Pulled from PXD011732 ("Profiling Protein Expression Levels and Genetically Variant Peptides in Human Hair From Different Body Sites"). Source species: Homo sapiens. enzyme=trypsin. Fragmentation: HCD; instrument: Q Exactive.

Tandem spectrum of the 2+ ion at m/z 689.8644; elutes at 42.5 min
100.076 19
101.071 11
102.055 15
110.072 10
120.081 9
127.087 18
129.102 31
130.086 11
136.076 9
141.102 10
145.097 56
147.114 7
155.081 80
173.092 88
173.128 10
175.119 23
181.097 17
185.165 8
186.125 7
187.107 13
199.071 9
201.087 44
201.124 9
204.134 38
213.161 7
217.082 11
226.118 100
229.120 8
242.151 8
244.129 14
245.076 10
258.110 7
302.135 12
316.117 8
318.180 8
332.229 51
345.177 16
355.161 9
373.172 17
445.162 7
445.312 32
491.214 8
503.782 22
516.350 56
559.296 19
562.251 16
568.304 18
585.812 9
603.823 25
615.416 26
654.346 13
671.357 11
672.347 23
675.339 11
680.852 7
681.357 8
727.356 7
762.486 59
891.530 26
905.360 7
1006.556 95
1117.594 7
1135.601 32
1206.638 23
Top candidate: unassigned
Precursor neutral mass: 1377.714 Da